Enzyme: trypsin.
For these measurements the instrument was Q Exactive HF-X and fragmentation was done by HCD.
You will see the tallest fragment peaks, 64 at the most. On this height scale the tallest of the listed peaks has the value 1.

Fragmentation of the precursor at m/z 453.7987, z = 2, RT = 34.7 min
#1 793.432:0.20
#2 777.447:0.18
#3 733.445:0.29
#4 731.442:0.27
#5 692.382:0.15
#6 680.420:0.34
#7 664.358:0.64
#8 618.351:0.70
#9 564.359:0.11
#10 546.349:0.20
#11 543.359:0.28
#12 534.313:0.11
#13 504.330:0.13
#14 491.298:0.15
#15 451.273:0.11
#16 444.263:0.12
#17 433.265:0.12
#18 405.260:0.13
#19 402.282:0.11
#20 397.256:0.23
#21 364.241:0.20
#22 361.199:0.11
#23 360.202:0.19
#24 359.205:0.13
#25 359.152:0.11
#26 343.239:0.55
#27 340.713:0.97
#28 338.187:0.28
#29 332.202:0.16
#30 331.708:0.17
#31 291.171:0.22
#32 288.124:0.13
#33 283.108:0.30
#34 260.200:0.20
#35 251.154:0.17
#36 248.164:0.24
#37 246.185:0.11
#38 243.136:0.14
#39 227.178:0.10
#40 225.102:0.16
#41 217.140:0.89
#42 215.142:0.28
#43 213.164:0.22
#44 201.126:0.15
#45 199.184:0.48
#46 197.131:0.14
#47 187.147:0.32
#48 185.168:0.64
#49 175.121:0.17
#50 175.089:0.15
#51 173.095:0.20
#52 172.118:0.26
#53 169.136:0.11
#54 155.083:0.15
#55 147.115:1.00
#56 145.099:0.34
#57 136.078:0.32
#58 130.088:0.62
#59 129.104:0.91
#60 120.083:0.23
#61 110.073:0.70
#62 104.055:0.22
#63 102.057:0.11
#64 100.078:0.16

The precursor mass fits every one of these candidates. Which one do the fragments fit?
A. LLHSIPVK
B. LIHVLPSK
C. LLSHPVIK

A, which is LLHSIPVK. Matched fragment ions of the b and y series: 11 for A, 7 for B and 7 for C.

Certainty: 0.99
Peaks accounted for: 110.073 = imm H | 129.104 = y1-H2O | 130.088 = y1-NH3 | 147.115 = y1 | 199.184 = a2 | 227.178 = b2 | 246.185 = y2 | 331.708 = y6-H2O^2 | 332.202 = y6-NH3^2 | 338.187 = LHS internal | 340.713 = y6^2 | 343.239 = y3 | 364.241 = b3 | 397.256 = y7^2 | 433.265 = b4-H2O | 451.273 = b4 | 543.359 = y5 | 546.349 = b5-H2O | 564.359 = b5 | 680.420 = y6